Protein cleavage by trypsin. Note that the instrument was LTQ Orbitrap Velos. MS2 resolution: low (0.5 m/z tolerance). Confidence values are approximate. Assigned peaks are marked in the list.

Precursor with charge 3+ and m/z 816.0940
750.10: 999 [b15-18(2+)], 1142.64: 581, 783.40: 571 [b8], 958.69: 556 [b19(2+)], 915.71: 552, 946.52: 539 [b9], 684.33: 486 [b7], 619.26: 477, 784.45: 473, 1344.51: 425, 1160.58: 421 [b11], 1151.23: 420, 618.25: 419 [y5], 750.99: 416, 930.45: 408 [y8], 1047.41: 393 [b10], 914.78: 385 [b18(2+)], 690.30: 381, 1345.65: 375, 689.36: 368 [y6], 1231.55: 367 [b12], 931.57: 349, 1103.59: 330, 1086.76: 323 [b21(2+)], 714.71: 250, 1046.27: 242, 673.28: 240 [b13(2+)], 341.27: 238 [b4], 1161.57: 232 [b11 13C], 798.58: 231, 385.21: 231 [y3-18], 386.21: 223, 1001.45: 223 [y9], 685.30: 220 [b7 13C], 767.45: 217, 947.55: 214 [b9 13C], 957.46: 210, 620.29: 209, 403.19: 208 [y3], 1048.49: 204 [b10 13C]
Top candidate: GALVDDIVYTIALTAIQASQQQQ (confidence 0.99)
PTMs: none | Molecular formula: C107H176N28O37 | Monoisotopic mass: 2445.2751 Da | Precursor error: -6.1 ppm | Bonds covered: 15 of 22 | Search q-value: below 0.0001 | Measured neutral mass: 2445.260 Da